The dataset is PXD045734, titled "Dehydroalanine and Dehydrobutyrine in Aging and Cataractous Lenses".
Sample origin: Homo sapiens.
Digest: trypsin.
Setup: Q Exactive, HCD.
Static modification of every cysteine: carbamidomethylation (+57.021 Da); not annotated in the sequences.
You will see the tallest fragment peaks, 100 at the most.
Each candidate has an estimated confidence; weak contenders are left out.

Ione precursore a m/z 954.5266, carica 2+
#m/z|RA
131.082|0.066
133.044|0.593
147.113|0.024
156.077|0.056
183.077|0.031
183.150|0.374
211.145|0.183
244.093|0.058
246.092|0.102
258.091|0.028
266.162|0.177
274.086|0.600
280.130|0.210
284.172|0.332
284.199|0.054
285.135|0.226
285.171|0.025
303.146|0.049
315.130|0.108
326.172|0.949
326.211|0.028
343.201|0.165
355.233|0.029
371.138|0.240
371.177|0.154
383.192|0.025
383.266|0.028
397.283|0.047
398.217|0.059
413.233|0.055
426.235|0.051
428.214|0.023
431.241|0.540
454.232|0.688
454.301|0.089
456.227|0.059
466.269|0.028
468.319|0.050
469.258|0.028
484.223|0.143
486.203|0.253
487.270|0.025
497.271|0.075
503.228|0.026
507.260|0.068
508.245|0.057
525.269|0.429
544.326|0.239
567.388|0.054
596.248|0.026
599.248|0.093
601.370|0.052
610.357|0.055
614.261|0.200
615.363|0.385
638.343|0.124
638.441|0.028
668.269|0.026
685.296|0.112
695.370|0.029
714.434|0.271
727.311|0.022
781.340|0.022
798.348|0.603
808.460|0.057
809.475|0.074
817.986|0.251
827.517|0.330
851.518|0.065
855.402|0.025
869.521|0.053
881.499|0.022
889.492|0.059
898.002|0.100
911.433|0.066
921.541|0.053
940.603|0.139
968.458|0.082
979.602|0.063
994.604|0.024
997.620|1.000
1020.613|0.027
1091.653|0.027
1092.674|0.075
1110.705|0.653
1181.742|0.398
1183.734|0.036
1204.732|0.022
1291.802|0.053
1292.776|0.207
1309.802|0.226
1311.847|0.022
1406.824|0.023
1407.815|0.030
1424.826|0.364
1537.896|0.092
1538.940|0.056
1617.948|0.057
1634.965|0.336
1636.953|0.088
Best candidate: [+42.0106]-ACPLDQAIGLLVAIFHK, probability 99%
Modified residues: acetylation on the N-terminus
Formula: C88H142N22O23S
Calculated monoisotopic mass: 1907.0339 Da
Error: +2.5 ppm
Intensity explained: 82%
Backbone bonds with an ion: 16 of 16
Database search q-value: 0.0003
Organism: Homo sapiens
Observed mass: 1907.039 Da
Peak annotations: {"997.62": "y9", "326.17": "PLD internal", "454.23": "PLDQ internal", "1110.71": "y10", "798.35": "b7", "274.09": "b2", "133.04": "imm(C(cam))", "431.24": "y3", "525.27": "PLDQA internal", "1181.74": "y11", "615.36": "y5", "183.15": "PL-CO internal", "1424.83": "y13", "1634.97": "y15", "284.17": "y2", "827.52": "y7", "714.43": "y6", "486.20": "CPLD internal", "817.99": "y15++", "371.14": "b3", "544.33": "y4", "1309.80": "y12", "285.14": "FH internal", "1292.78": "y12-NH3", "211.15": "PL internal", "266.16": "y2-H2O", "371.18": "CPL internal", "484.22": "b4", "940.60": "y8", "315.13": "DQA internal", "246.09": "a2", "898.00": "y16++", "599.25": "b5", "968.46": "b9", "809.48": "y15-NH3++", "911.43": "b8", "398.22": "IFH internal", "456.23": "a4", "889.49": "y16-NH3++", "244.09": "DQ internal", "1617.95": "y15-NH3", "413.23": "y3-H2O", "284.20": "IGL internal", "397.28": "IGLL internal", "1407.82": "y13-NH3", "355.23": "AIGL internal", "469.26": "AIFH internal", "258.09": "CP internal", "383.27": "GLLV internal", "147.11": "y1", "1406.82": "y13-H2O", "428.21": "LDQA internal", "727.31": "b6"}